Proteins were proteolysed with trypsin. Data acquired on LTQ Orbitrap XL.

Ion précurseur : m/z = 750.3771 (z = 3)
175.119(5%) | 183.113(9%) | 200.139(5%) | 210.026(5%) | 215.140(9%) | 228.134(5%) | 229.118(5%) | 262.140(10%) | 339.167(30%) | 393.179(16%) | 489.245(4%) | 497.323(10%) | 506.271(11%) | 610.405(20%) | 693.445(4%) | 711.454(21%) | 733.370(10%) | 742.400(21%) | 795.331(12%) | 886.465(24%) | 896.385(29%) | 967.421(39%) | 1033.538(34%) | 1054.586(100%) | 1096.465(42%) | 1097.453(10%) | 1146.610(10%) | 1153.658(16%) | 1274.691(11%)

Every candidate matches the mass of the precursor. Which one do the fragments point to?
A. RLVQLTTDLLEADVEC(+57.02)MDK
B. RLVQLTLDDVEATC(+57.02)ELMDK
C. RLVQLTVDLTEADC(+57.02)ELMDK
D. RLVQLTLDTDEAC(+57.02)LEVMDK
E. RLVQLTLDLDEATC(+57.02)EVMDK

Candidate B. b and y ion matches: 5 for A, 12 for B, 7 for C, 5 for D and 5 for E.

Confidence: 99%
Peak identities: b9 at 1054.586, y9 at 1096.465, y8 at 967.421, y7 at 896.385, b6 at 711.454, b5 at 610.405, b10 at 1153.658, y3 at 393.179, y6 at 795.331, y4 at 506.271, y2 at 262.140, b4 at 497.323, internal LT at 215.140, internal VQ-CO at 200.139, internal VQ at 228.134, internal LD at 229.118, y4-NH3 at 489.245, b6-H2O at 693.445